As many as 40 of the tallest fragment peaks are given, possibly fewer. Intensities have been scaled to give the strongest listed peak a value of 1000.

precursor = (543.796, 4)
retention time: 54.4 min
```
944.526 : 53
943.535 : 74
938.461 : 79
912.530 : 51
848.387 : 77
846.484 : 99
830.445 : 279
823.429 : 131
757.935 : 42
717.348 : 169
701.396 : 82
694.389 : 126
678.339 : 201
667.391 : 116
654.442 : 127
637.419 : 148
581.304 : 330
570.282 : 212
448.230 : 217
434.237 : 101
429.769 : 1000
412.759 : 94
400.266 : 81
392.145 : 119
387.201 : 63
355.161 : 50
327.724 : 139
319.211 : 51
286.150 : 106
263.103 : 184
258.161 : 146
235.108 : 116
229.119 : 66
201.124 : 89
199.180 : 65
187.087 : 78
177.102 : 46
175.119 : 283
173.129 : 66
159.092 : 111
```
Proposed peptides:
1. VWVKPGAEQSFLYGNHVLK | 90%
PTMs: none | Elemental formula: C103H154N26O26 | Cleavages seen: 5 of 18 | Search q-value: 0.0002 | Protein match: 60S ribosome subunit biogenesis protein NIP7 homolog (Nip7, Q9CXK8) | Species: Mus musculus | Precursor neutral mass: 2171.155 Da | Residues whose order the peaks leave open: V1-W2, V3-G6, A7-E8, Q9-F11, Y13-K19
Annotated peaks:
- 830.445: y7
- 258.161: a2
- 667.391: b6
- 159.092: W immonium
- 286.150: b2
- 434.237: b8^2+
- 943.535: y8

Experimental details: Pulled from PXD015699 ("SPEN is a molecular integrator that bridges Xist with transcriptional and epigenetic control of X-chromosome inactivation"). The sample was prepared from Mus musculus. Sample details: material: nuclear extract; extract: GFP-trap immunoprecipitate. Proteolysis was carried out with trypsin. The peptide ions were fragmented by HCD; the mass spectrometer was Q Exactive HF-X.